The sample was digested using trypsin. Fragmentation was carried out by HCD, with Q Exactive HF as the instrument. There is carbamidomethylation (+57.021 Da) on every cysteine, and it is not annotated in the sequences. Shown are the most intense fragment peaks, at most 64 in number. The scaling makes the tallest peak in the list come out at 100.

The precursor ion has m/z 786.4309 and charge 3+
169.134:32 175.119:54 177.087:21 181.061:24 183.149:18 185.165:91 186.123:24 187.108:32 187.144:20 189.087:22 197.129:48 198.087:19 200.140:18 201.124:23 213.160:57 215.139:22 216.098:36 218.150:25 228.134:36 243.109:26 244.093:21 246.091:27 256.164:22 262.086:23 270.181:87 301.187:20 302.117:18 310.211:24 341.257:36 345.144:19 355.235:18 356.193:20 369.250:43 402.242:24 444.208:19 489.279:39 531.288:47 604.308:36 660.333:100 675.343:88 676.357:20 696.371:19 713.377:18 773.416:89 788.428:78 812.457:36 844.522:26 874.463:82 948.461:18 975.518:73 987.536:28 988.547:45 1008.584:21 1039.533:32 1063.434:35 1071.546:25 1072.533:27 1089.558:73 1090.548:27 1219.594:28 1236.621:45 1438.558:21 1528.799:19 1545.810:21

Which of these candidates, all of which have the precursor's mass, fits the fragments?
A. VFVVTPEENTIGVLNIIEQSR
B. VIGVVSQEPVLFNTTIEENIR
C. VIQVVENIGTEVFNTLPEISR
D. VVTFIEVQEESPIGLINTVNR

B, which is VIGVVSQEPVLFNTTIEENIR.

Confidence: almost certain
Interpreted peaks: 169.134 -> PV-28 internal, 175.119 -> y1, 185.165 -> a2, 187.108 -> VS internal, 187.144 -> TI-28 internal, 197.129 -> PV internal, 198.087 -> SQ-18 internal, 200.140 -> NI-28 internal, 213.160 -> b2, 215.139 -> TI internal, 216.098 -> SQ internal, 228.134 -> NI internal, 244.093 -> EN internal, 256.164 -> GVV internal, 270.181 -> b3, 310.211 -> PVL internal, 341.257 -> a4, 369.250 -> b4, 402.242 -> y3, 444.208 -> VSQE internal, 531.288 -> y4, 660.333 -> y5, 773.416 -> y6, 812.457 -> b8, 874.463 -> y7, 975.518 -> y8, 1008.584 -> b10, 1071.546 -> y9-18, 1072.533 -> y9-17, 1089.558 -> y9, 1219.594 -> y10-17, 1236.621 -> y10, 1528.799 -> y13-17, 1545.810 -> y13